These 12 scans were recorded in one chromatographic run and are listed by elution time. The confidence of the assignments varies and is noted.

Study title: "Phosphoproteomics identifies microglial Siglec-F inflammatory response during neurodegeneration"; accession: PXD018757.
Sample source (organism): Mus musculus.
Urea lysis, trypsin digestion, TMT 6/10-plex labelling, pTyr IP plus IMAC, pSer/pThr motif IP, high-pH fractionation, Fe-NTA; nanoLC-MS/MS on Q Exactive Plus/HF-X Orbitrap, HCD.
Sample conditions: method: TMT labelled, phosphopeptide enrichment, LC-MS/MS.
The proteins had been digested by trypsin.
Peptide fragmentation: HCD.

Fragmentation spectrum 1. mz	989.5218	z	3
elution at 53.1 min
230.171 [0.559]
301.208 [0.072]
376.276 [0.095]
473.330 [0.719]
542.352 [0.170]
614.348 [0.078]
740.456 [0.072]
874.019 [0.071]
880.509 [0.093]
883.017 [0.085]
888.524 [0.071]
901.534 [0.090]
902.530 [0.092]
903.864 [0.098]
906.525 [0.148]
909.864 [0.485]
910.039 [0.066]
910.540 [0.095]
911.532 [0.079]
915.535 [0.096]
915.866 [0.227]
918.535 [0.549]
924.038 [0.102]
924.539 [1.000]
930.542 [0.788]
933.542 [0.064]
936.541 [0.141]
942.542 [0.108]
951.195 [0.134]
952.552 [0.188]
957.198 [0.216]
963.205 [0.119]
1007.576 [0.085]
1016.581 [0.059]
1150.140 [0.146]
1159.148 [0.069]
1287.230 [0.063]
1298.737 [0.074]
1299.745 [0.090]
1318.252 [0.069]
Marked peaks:
whole tag: 230.171
b1: 301.208
y1: 376.276
y2: 473.330
y3-H3PO4: 542.352
b4: 614.348
y5-H3PO4: 740.456
y13-H3PO4^2: 910.039
y13-H3PO4^2 isotope: 910.540
b13-H3PO4^2: 924.038
y7-H3PO4: 924.539
b7-H3PO4: 952.552
Candidates:
1. (tmt)-AQGQIRS(ph)PTK(tmt)THTPSPTS(ph)PK(tmt): 70%
2. (tmt)-AQGQIRSPTK(tmt)THT(ph)PSPTS(ph)PK(tmt): 10%
The doubt is over which residue is modified.

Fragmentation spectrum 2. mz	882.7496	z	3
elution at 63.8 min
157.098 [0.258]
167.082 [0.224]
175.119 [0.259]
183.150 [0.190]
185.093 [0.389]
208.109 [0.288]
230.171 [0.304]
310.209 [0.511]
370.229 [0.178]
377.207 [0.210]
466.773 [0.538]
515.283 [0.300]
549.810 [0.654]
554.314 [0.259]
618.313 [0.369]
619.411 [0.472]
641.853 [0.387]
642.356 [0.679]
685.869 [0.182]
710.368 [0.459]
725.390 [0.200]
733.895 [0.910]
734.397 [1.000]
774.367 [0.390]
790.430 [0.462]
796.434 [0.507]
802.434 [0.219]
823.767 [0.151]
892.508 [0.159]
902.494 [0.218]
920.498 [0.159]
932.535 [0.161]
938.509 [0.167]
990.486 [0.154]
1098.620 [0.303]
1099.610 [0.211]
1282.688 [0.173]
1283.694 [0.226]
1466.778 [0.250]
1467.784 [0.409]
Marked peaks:
int. PS-CO: 157.098
int. PS-H2O: 167.082
y1: 175.119
int. PS: 185.093
whole tag: 230.171
y3^2: 310.209
b2-CH4SO: 370.229
b1: 377.207
y6^2: 466.773
y8-H3PO4^2: 549.810
b4-CH4SO: 554.314
b4: 618.313
y3: 619.411
y10-H3PO4^2: 641.853
y12-H3PO4^2: 733.895
y12-H3PO4^2 isotope: 734.397
b6-H3PO4: 774.367
y13-H3PO4^2: 790.430
y6: 932.535
y8-H3PO4: 1098.620
y10-H3PO4: 1282.688
y10-H3PO4 isotope: 1283.694
y12-H3PO4: 1466.778
y12-H3PO4 isotope: 1467.784
Candidates:
1. (tmt)-M(ox)GPSSS(ph)PIPSPSPS(ph)PTDSK(tmt)R: 40%
2. (tmt)-M(ox)GPSSS(ph)PIPSPS(ph)PSPTDSK(tmt)R: 30%
3. (tmt)-M(ox)GPSS(ph)SPIPSPSPS(ph)PTDSK(tmt)R: 15%
4. (tmt)-M(ox)GPSS(ph)SPIPSPS(ph)PSPTDSK(tmt)R: 10%
The doubt is over which residue is modified.

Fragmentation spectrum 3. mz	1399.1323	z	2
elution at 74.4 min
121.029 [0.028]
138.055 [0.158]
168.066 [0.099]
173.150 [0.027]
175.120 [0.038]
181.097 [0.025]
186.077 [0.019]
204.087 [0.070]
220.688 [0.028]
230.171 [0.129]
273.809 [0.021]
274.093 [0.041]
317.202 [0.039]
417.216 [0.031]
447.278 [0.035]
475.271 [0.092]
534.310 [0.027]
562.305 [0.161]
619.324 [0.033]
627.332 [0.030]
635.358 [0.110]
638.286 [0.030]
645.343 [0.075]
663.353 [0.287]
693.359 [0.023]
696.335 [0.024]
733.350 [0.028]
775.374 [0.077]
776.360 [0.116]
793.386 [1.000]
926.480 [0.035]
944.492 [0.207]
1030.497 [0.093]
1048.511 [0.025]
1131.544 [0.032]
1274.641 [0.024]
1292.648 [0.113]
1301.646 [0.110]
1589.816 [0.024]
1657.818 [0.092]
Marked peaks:
y1: 175.120
whole tag: 230.171
b1: 317.202
a3: 447.278
b3: 475.271
a4: 534.310
b4: 562.305
a5: 635.358
b5-H2O: 645.343
b5: 663.353
y6: 696.335
y7-H2O: 775.374
y7-NH3: 776.360
y7: 793.386
b8-H3PO4: 944.492
y10-H2O: 1030.497
y10: 1048.511
y11-H3PO4: 1131.544
y17-H3PO4: 1657.818
Candidates:
1. (tmt)-SGTSTPTT(ph)PGSTAIT(ph)PGTPPSYSSR: 45%
2. (tmt)-SGTSTPTT(ph)PGSTAITPGT(ph)PPSYSSR: 20%
3. (tmt)-SGTSTPT(ph)TPGSTAIT(ph)PGTPPSYSSR: 10%
The doubt is over which residue is modified.

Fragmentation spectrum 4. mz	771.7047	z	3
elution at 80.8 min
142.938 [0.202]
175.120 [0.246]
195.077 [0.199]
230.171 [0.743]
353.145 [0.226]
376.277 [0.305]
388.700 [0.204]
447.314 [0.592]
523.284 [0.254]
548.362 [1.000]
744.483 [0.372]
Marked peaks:
whole tag: 230.171
y1: 376.277
y2: 447.314
b3-H3PO4: 523.284
y3: 548.362
y5: 744.483
Candidates:
1. (tmt)-S(ph)HSS(ph)PSLNPDASPVTAK(tmt): 15%
2. (tmt)-S(ph)HSSPSLNPDAS(ph)PVTAK(tmt): 15%
3. (tmt)-SHSS(ph)PSLNPDAS(ph)PVTAK(tmt): 15%
4. (tmt)-SHS(ph)S(ph)PSLNPDASPVTAK(tmt): 15%
The doubt is over which residue is modified.

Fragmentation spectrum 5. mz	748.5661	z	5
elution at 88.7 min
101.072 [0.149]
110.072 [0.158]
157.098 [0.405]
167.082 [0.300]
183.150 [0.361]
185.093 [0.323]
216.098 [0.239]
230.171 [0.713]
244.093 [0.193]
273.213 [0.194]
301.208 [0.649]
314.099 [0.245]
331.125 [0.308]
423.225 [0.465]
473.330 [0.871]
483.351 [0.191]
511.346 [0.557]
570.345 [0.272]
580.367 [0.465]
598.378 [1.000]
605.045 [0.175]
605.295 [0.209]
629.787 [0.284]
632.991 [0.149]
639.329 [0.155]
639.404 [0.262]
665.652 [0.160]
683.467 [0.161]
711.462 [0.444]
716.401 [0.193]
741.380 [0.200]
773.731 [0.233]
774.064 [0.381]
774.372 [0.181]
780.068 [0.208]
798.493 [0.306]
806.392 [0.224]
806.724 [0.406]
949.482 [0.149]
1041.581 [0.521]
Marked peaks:
imm Q: 101.072
int. SQ: 216.098
whole tag: 230.171
int. QD: 244.093
a1: 273.213
b1: 301.208
int. SQD: 331.125
y2: 473.330
a3: 483.351
b3: 511.346
b4-H2O: 580.367
b4: 598.378
y4-H3PO4: 639.404
a5: 683.467
b5: 711.462
b6: 798.493
b8: 1041.581
Candidates:
1. (tmt)-APISLSQDPS(ph)PPLNGSTTSC(cam)GPDRRTPS(ph)PK(tmt): 35%
2. (tmt)-APISLSQDPSPPLNGSTTSC(cam)GPDRRT(ph)PS(ph)PK(tmt): 20%
3. (tmt)-APISLSQDPSPPLNGSTTS(ph)C(cam)GPDRRTPS(ph)PK(tmt): 10%
4. (tmt)-APISLSQDPSPPLNGS(ph)TTSC(cam)GPDRRTPS(ph)PK(tmt): 5%
The doubt is over which residue is modified.

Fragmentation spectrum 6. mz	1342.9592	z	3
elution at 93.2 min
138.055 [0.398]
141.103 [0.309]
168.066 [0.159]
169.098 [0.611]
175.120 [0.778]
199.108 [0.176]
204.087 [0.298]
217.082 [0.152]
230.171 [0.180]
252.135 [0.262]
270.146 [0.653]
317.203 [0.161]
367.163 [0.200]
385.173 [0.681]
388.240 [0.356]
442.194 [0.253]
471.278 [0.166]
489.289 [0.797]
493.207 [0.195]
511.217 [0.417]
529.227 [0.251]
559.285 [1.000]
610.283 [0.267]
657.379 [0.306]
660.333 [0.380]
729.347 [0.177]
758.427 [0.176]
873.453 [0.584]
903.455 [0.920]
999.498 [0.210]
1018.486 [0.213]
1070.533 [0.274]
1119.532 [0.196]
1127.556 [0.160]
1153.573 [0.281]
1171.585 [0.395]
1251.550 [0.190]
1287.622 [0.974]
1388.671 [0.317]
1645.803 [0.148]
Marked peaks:
int. PA-CO: 141.103
int. PA: 169.098
y1: 175.120
int. TP: 199.108
int. TD: 217.082
whole tag: 230.171
int. ATP-H2O: 252.135
int. ATP: 270.146
b1: 317.203
int. PATD: 385.173
b2: 388.240
int. PATDG: 442.194
b3-H2O: 471.278
b3: 489.289
int. PATDGS: 529.227
y5: 559.285
b5: 657.379
y6: 660.333
b6: 758.427
b7: 873.453
y9: 903.455
b9-H3PO4: 999.498
y10: 1018.486
b10-H3PO4: 1070.533
y11: 1119.532
b11-H3PO4: 1171.585
b11-H2O: 1251.550
y13: 1287.622
y14: 1388.671
y17: 1645.803
Candidates:
1. (tmt)-SATPATDGS(ph)ATPATDGSVTPATDGSITPATDGSVTPATDR: 80%
2. (tmt)-SATPATDGSAT(ph)PATDGSVTPATDGSITPATDGSVTPATDR: 10%
The doubt is over which residue is modified.

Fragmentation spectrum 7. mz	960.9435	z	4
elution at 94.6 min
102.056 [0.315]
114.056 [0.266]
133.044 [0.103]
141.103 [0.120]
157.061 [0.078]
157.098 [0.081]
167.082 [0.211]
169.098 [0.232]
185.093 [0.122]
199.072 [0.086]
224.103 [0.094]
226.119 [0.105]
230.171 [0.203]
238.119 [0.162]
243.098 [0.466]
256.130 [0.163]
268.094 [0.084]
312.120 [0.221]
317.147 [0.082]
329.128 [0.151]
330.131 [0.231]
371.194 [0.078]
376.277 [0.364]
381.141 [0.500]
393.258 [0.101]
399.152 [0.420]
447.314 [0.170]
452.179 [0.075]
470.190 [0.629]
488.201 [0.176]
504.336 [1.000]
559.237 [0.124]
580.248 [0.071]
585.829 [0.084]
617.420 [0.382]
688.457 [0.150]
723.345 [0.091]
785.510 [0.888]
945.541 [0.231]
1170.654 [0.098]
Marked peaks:
imm E: 102.056
b1: 114.056
imm C(cam): 133.044
int. PA-CO: 141.103
int. PS-CO: 157.098
int. PS-H2O: 167.082
int. PA: 169.098
int. PS: 185.093
int. PGA: 226.119
whole tag: 230.171
int. PSA-H2O: 238.119
b2: 243.098
int. PSA: 256.130
b3-H2O: 312.120
int. SSAA: 317.147
int. AC(cam)P: 329.128
b3: 330.131
int. PSVS: 371.194
y1: 376.277
y6^2: 393.258
b4-H2O: 399.152
y2: 447.314
b5-H2O: 470.190
b5: 488.201
y3: 504.336
b6: 559.237
y10^2: 585.829
y4: 617.420
y5: 688.457
y6: 785.510
y7: 945.541
y10: 1170.654
Candidates:
1. (ac)-AESSAATQS(ph)PSVSSSSSGAEPSALGGGGGSPGAC(cam)PALGAK(tmt): 65%
2. (ac)-AESSAATQSPSVSSSSSGAEPSALGGGGGS(ph)PGAC(cam)PALGAK(tmt): 5%
The doubt is over which residue is modified.

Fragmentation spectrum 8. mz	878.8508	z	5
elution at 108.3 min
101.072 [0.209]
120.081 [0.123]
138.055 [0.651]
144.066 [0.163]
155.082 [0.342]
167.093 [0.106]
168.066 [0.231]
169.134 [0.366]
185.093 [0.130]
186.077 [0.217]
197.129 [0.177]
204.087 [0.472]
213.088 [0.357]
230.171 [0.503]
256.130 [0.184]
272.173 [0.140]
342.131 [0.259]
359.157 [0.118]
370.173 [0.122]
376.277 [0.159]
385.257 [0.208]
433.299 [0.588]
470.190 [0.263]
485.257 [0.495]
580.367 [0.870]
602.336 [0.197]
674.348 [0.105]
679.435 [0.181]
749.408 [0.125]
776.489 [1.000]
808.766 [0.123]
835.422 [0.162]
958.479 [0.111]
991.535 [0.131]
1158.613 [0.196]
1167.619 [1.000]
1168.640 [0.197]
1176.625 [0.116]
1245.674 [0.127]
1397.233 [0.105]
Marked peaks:
imm Q: 101.072
imm F: 120.081
whole tag: 230.171
int. PGT: 256.130
int. PDE: 342.131
int. PGSQ: 370.173
y1: 376.277
y2: 433.299
int. PDEQ: 470.190
b3-H3PO4: 485.257
y3: 580.367
y4: 679.435
y5: 776.489
b14-H3PO4^2: 991.535
b18-H3PO4^2: 1168.640
y9: 1245.674
Candidates:
1. (tmt)-EGS(ph)PLK(tmt)EESLAREDSPLGSPGSQPGTPDEQPVFGK(tmt): 85%
Chemical formula: C179[13C]12H305N45[15N]3O67P; Precursor mass error: +4.3 ppm; Matched intensity: 48%

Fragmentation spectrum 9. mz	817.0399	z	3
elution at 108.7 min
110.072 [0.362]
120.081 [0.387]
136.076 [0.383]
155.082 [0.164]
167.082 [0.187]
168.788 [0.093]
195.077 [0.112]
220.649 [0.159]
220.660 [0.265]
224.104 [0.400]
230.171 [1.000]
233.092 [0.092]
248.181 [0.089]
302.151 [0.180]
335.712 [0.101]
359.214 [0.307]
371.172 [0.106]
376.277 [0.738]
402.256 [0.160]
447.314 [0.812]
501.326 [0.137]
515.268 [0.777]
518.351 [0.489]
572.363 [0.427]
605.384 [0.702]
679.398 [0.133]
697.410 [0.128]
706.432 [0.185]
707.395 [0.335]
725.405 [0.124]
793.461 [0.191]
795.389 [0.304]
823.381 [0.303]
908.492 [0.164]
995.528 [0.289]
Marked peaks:
imm F: 120.081
imm Y: 136.076
int. PG: 155.082
whole tag: 230.171
int. PGF: 302.151
b1: 359.214
y1: 376.277
y2: 447.314
y3-NH3: 501.326
b3-H3PO4: 515.268
y3: 518.351
y4: 605.384
y5: 706.432
b5-H3PO4: 725.405
y6: 793.461
a5: 795.389
b5: 823.381
y7: 908.492
y8: 995.528
Candidates:
1. (tmt)-ESS(ph)PLYS(ph)PGFSDSTSAAK(tmt): 75%
2. (tmt)-ES(ph)SPLYS(ph)PGFSDSTSAAK(tmt): 10%
3. (tmt)-ESS(ph)PLY(ph)SPGFSDSTSAAK(tmt): 10%
The doubt is over which residue is modified.

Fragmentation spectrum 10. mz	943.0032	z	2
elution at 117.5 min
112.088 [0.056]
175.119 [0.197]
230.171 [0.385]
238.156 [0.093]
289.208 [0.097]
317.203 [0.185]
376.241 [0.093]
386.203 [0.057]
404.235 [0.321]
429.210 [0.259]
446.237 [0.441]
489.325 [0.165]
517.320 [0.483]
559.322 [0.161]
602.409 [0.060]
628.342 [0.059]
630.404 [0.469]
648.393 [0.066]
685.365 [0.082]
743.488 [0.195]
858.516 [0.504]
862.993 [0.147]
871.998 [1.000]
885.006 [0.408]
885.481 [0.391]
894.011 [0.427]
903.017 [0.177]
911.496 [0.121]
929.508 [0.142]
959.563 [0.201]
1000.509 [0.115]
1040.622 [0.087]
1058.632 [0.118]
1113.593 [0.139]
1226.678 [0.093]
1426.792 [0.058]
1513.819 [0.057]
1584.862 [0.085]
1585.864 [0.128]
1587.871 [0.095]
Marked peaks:
imm R-NH3: 112.088
y1: 175.119
whole tag: 230.171
a1: 289.208
b1: 317.203
a2: 376.241
b2: 404.235
y4-NH3: 429.210
y4: 446.237
a3: 489.325
b3: 517.320
y5: 559.322
a4: 602.409
y6-H3PO4: 628.342
b4: 630.404
b5: 743.488
b6: 858.516
parent-H3PO4^2: 894.011
y9-H3PO4: 929.508
b7: 959.563
b8-H2O: 1040.622
b8: 1058.632
Candidates:
1. (tmt)-SSLLLDTVTS(ph)IPSSR: 95%
Chemical formula: C75[13C]4H139N19[15N]O30P; Precursor mass error: +5.8 ppm; Matched intensity: 61%

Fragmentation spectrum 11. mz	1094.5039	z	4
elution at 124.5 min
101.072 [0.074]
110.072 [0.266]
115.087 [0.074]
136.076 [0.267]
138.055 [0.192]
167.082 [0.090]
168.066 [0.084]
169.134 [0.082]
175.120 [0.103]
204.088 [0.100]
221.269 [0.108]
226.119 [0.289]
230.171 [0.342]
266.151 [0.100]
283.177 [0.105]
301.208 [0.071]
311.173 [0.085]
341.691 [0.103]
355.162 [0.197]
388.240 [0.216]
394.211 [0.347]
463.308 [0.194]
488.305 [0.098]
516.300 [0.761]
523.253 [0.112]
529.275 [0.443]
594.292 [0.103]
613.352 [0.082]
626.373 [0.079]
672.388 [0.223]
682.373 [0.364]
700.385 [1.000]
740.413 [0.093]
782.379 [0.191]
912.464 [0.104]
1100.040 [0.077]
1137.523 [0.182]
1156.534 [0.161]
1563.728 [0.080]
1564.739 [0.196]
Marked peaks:
imm Q: 101.072
imm H: 110.072
imm Y: 136.076
y1: 175.120
int. QP: 226.119
whole tag: 230.171
int. PPA: 266.151
b1: 301.208
int. PQE: 355.162
b2: 388.240
int. PPAQ: 394.211
a3: 488.305
b3: 516.300
int. PPAQE: 523.253
y4: 529.275
int. PPAQEA: 594.292
b4: 613.352
a5: 672.388
b5-H2O: 682.373
b5: 700.385
y7-H3PO4: 782.379
y10-H3PO4: 1137.523
y14-H3PO4: 1563.728
Candidates:
1. (tmt)-ASQPSPPAQEAGYSTLAQSYTPDHPSELPEEPSS(ph)PQER: 70%
2. (tmt)-ASQPSPPAQEAGYSTLAQSYTPDHPSELPEEPS(ph)SPQER: 20%
The doubt is over which residue is modified.

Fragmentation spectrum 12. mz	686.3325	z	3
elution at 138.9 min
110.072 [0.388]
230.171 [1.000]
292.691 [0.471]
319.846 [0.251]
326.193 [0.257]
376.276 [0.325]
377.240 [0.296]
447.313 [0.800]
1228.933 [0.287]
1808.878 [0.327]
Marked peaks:
imm H: 110.072
whole tag: 230.171
y3^2: 292.691
y1: 376.276
b1: 377.240
y2: 447.313
Candidates:
1. (tmt)-FYY(ph)SSGSSSPTHAK(tmt): 15%
2. (tmt)-FYYSSGSSS(ph)PTHAK(tmt): 15%
3. (tmt)-FYYS(ph)SGSSSPTHAK(tmt): 10%
4. (tmt)-FYYSS(ph)GSSSPTHAK(tmt): 10%
The doubt is over which residue is modified.